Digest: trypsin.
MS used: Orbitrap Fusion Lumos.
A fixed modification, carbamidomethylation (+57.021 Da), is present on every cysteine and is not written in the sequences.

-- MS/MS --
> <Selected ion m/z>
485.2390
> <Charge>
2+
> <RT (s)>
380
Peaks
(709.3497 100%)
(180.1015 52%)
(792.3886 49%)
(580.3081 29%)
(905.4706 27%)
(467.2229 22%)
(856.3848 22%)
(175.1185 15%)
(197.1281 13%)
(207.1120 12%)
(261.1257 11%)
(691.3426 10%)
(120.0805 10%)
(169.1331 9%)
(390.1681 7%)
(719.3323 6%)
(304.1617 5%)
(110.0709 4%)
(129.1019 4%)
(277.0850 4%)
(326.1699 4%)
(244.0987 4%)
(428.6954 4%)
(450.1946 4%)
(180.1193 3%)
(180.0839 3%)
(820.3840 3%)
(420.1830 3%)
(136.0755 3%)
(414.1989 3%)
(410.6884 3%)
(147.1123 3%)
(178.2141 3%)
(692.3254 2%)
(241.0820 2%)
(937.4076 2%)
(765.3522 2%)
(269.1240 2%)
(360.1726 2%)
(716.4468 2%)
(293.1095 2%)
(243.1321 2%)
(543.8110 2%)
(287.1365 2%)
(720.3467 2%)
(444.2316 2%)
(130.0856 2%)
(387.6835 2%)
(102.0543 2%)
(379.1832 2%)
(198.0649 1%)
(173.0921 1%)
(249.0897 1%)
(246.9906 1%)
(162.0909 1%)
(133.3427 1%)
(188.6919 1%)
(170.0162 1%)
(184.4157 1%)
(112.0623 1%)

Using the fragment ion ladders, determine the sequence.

Given a precursor m/z of 485.2390 and a charge of 2+, the neutral mass equals 968.463 Da.

y series, C-terminal end first, starting from the mass of water plus a proton (19.018):
y1 175.1185: +156.1007 = R
y2 304.1617: +129.0432 = E
y3 467.2229: +163.0612 = Y
y4 580.3081: +113.0852 = L/I
y5 709.3497: +129.0416 = E
y6 856.3848: +147.0351 = M(+15.99)
MH+ minus the last y ion: 113.09 = L/I

From a start of one proton (1.007), the b ions read from the N-terminal end:
b2 261.1257: +260.1184 = a gap (could be L/I + M(+15.99), or P + Y, in either order)
b3 390.1681: +129.0424 = E

Result: LM(ox)ELYER, 968.464 Da (calculated). These steps cannot tell L from I.

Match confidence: 99%
Annotation: {"102.0543": "immonium E", "136.0755": "immonium Y", "175.1185": "y1", "197.1281": "b2-CH4SO", "243.1321": "int(EL)", "249.0897": "int(M(ox)E-CO)", "261.1257": "b2", "277.0850": "int(M(ox)E)", "287.1365": "y2-NH3", "304.1617": "y2", "326.1699": "b3-CH4SO", "390.1681": "b3", "420.1830": "y6-NH3++", "428.6954": "y6++", "450.1946": "y3-NH3", "467.2229": "y3", "580.3081": "y4", "691.3426": "y5-H2O", "692.3254": "y5-NH3", "709.3497": "y5", "792.3886": "y6-CH4SO", "856.3848": "y6"}